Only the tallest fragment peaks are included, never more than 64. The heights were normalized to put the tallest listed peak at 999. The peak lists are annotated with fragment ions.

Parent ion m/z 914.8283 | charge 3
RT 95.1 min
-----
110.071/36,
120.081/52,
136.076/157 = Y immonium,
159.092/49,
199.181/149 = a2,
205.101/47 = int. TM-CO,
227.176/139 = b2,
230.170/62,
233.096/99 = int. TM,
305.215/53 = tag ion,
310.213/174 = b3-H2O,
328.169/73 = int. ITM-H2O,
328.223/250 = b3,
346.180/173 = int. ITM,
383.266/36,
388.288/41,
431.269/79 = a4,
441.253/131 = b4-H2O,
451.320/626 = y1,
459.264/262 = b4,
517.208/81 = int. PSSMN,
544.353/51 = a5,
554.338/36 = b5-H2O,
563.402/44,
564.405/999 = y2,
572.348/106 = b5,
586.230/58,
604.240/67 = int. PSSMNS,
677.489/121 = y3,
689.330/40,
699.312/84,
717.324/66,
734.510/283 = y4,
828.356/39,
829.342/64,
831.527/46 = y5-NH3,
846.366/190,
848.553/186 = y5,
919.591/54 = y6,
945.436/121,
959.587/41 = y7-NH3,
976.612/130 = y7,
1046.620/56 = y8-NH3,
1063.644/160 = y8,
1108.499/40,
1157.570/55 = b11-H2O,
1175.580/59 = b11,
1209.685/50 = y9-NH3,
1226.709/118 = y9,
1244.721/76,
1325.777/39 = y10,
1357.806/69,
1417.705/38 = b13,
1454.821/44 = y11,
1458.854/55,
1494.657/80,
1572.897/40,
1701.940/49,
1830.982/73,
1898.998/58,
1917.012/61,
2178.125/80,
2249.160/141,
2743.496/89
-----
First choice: IITMLPSSMNSIEVYSGANGILK[TMTpro] (0.99)
PTMs: a TMTpro tag on K23 | Formula: C115[13C]7H205N27[15N]2O37S2 | Monoisotopic mass: 2741.4668 Da | Precursor mass error: -1.4 ppm | Bonds covered: 16 of 22 | Protein match: 3-hydroxyisobutyrate dehydrogenase, mitochondrial (Hibadh, P29266) | Protein positions: 98-120 | Protein's organism: Rattus norvegicus | Neutral mass: 2741.463 Da | Residues the ladder does not order: P6-S11

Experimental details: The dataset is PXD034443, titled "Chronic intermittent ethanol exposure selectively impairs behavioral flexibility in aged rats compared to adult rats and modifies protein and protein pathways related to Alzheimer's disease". Material from Rattus norvegicus was analysed. Sample conditions: material: hippocampus; time: young adult (8 weeks old at start); tmt mix: ethanol gavage and water gavage rats; fraction: 14. The protease here was trypsin. Note that the instrument was Q Exactive HF.